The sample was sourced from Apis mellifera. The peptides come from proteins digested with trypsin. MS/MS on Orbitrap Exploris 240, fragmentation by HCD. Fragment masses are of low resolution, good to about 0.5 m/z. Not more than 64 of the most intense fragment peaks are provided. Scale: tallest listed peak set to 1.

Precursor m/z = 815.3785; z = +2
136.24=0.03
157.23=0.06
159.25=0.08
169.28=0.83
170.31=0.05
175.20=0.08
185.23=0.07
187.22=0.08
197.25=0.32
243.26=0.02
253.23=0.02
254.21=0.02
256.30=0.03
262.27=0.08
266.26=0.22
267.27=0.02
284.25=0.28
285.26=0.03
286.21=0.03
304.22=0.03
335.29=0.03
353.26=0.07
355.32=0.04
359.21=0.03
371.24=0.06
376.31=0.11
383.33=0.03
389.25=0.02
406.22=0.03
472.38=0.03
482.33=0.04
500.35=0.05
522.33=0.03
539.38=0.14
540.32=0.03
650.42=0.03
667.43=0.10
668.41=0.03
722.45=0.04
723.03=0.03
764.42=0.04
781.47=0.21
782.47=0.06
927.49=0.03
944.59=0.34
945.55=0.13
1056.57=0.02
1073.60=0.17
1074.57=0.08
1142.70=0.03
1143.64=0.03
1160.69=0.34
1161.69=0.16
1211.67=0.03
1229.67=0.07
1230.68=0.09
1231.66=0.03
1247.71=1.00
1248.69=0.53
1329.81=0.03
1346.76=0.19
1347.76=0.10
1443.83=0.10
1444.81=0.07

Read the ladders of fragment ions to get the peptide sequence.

In neutral form, the 2+ precursor at m/z 815.3785 has a mass of 1628.742 Da.

y ions read from the C-terminal end; the starting point is water plus a proton (19.018):
y1 175.20: +156.18 = R
y2 262.27: +87.07 = S
y3 376.31: +114.04 = N
y5 667.43: +291.12 = possibly K/Q + Y (order not shown)
y6 781.47: +114.04 = N
y7 944.59: +163.12 = Y
y8 1073.60: +129.01 = E
y9 1160.69: +87.09 = S
y10 1247.71: +87.02 = S
y11 1346.76: +99.05 = V
y12 1443.83: +97.07 = P
Interval from the last y ion to the full peptide (MH+): 185.92 = possibly W, or A + D, or E + G, or S + V (order not shown)

b-ion series, N-terminus onward, starting at 1.007 (a proton):
b(n) 187.22: +186.21 = possibly W, or A + D, or E + G, or S + V (order not shown)
b(n) 284.25: +97.03 = P
b(n) 383.33: +99.08 = V

Reading, N- to C-terminus: <gap 186.21>PVSSEYN<gap 291.12>NSR (unresolved stretches are given as masses).

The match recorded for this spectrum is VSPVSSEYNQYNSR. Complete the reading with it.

186.21 = VS (calculated 186.100)
291.12 = QY (calculated 291.122)
The whole peptide comes to 1628.743 Da, against 1628.742 measured.

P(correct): 0.99
Marked peaks: [(175.20, "y1"), (262.27, "y2"), (376.31, "y3"), (667.43, "y5"), (781.47, "y6"), (944.59, "y7"), (1073.60, "y8"), (1160.69, "y9"), (1247.71, "y10"), (1346.76, "y11"), (1443.83, "y12"), (722.45, "y12 2+"), (187.22, "b2"), (284.25, "b3"), (383.33, "b4"), (157.23, "y1-H2O"), (359.21, "y3-NH3"), (522.33, "y4-NH3"), (650.42, "y5-NH3"), (764.42, "y6-NH3"), (927.49, "y7-NH3"), (1056.57, "y8-NH3"), (1142.70, "y9-H2O"), (1143.64, "y9-NH3"), (1229.67, "y10-H2O"), (1230.68, "y10-NH3"), (169.28, "b2-H2O"), (266.26, "b3-H2O"), (159.25, "a2"), (256.30, "a3"), (355.32, "a4"), (539.38, "y4 or b6-H2O"), (136.24, "immonium Y"), (782.47, "y6 iso1"), (1161.69, "y9 iso1"), (1231.66, "y10-NH3 iso1"), (1248.69, "y10 iso1"), (1347.76, "y11 iso1"), (1444.81, "y12 iso1")]